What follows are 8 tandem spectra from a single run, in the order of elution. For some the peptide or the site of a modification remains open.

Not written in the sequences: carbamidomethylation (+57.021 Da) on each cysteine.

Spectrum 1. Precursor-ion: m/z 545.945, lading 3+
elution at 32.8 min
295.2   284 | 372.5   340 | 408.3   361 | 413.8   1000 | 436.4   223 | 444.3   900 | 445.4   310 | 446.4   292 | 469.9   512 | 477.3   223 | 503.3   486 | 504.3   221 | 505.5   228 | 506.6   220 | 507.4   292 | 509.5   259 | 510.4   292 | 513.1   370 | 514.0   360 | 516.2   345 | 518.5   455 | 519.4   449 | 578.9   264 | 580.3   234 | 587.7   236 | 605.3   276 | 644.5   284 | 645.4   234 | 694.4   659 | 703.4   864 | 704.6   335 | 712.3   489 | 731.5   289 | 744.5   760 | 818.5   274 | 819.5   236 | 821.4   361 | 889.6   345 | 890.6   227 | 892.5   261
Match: LVTYQTDAN[Deamidated]GQPVTK, 0.80
Identified fragments:
mz,ion
372.5,y7 2+
408.3,y8 2+
444.3,y4
445.4,y4 iso1
477.3,b4
507.4,y10-H2O 2+
516.2,y10 2+
580.3,y11 2+
605.3,b5
712.3,y13 2+
744.5,y7
821.4,b7
892.5,b8

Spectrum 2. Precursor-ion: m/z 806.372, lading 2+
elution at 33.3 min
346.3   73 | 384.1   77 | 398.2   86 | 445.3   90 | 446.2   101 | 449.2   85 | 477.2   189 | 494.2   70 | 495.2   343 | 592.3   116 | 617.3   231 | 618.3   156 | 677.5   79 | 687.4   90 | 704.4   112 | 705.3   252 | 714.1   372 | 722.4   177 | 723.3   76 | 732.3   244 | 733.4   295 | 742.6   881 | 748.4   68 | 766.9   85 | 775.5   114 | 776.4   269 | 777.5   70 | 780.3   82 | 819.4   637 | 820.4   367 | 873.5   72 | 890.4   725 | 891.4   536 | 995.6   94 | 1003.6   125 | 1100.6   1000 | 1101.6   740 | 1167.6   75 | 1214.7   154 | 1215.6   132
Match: GAGPDNPIASN[Deamidated]GDVNGR, 0.95
Chemical formula: C64H102N22O27
Identified fragments:
mz,ion
346.3,y3
398.2,b5
445.3,y4
494.2,b6-H2O
495.2,b6-NH3
592.3,b7-NH3
617.3,y6
704.4,b8-H2O
705.3,b8-NH3
714.1,y14 2+
722.4,b8
723.3,b8 iso1
732.3,y7
733.4,y15-H2O 2+
742.6,y15 2+
775.5,b9-H2O
776.4,b9-NH3
777.5,b9-NH3 iso1
819.4,y8
820.4,y8 iso1
873.5,y9-NH3
890.4,y9
995.6,b11
1003.6,y10
1100.6,y11
1101.6,y11 iso1
1167.6,b13
1214.7,y12
1215.6,y12 iso1

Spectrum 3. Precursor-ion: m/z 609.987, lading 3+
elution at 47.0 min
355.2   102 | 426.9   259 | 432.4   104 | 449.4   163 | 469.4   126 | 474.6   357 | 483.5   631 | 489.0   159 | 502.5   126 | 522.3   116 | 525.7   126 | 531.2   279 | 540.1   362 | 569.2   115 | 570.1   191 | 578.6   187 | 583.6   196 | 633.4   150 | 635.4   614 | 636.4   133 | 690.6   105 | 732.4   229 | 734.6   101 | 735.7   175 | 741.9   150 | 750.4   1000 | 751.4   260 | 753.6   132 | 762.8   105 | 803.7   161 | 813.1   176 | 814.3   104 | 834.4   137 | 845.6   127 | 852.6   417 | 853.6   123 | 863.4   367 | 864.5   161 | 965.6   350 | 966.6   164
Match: LSHSNITVLIN[Deamidated]GESGTGK, 0.98
Chemical formula: C77H130N22O29
Identified fragments:
mz,ion
426.9,b8 2+
432.4,y9 2+
449.4,y5
474.6,b9-H2O 2+
483.5,b9 2+
489.0,y10 2+
522.3,b5-NH3
540.1,b10 2+
635.4,y7
636.4,y7 iso1
690.6,b13 2+
732.4,y8-H2O
750.4,y8
751.4,y8 iso1
753.6,b15-H2O 2+ or b7
762.8,b15 2+
813.1,b16 2+
852.6,b8
853.6,b8 iso1
863.4,y9
864.5,y9 iso1
965.6,b9
966.6,b9 iso1

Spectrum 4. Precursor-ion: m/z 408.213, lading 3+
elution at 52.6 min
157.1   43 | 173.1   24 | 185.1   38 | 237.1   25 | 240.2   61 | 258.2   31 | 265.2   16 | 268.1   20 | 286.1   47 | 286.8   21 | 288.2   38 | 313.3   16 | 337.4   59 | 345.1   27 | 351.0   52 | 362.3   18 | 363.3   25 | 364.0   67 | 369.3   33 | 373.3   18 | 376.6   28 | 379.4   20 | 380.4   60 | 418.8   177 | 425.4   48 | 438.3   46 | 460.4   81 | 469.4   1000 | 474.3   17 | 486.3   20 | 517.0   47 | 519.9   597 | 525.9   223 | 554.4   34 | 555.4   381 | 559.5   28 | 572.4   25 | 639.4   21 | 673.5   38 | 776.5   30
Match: DGLTYTFHLR, 0.99
Chemical formula: C56H83N15O16
Identified fragments:
mz,ion
173.1,b2
258.2,a3
286.1,b3
286.8,y4 2+
288.2,y2
337.4,y5 2+
369.3,b4-H2O
418.8,y6 2+
425.4,y3
460.4,y7-H2O 2+
469.4,y7 2+
525.9,y8 2+
555.4,y4-NH3
572.4,y4
673.5,y5

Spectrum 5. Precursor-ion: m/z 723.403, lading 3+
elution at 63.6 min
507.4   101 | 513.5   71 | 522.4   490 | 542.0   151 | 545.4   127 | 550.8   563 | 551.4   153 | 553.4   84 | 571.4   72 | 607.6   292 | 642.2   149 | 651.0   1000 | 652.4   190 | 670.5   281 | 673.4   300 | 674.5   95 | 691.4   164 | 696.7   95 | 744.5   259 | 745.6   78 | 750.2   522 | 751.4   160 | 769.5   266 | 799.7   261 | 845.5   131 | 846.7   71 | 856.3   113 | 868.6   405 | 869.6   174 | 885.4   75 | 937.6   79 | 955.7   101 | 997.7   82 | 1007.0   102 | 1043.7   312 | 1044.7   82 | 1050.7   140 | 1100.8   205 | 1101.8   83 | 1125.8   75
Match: unidentified

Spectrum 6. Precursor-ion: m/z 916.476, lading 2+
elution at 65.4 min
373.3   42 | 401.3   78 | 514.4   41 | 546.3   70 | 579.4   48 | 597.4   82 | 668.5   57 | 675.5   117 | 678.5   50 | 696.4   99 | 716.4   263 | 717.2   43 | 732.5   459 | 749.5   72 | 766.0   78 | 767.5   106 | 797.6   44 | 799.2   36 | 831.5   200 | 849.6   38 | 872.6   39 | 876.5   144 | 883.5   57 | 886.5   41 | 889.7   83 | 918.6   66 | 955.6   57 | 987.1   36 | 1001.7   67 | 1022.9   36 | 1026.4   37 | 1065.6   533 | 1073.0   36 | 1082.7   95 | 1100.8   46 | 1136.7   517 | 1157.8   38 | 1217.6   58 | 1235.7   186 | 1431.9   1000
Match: none found

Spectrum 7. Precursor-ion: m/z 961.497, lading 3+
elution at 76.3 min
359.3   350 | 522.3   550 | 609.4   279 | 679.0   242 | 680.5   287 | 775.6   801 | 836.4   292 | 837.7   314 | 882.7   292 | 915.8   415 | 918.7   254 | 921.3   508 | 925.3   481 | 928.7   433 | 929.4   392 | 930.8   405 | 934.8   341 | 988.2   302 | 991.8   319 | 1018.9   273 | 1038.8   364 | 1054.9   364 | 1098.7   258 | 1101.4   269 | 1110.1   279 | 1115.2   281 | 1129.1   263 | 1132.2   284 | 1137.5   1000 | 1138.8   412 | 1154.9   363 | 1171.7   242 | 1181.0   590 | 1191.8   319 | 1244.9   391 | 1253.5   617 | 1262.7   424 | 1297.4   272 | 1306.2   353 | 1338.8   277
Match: GPPSSTVTQEGLAILM[Oxidation]EIITFASYPSR via the M+1 peak, 0.85
Chemical formula: C128H205N31O42S
Identified fragments:
mz,ion
359.3,y3
522.3,y4
609.4,y5
680.5,y6
921.3,y16 2+ or b18 2+
928.7,y8
1137.5,b22 2+
1154.9,y10
1171.7,b23-H2O 2+
1181.0,b23 2+
1253.5,b24-H2O 2+
1338.8,b14

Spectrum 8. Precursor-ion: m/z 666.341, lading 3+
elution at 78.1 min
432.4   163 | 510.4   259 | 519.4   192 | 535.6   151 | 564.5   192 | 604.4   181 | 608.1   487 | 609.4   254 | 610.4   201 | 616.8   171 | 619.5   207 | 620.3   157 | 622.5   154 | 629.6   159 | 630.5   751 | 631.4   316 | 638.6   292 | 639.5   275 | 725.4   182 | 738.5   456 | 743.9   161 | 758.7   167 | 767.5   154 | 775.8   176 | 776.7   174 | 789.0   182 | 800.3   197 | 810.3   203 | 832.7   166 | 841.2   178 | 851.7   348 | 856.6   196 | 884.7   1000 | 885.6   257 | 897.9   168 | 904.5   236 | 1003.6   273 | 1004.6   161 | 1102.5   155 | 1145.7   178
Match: SDLSADINESLIVELYSK via the M+1 peak, 0.90
Chemical formula: C87H142N20O33
Identified fragments:
mz,ion
510.4,y4
564.5,b11-H2O 2+
622.5,y5-NH3
738.5,y6
743.9,b14 2+
841.2,y15 2+
851.7,y7
897.9,y16 2+
1145.7,b11

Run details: Digested with trypsin. Fragment m/z values are accurate only to about 0.5.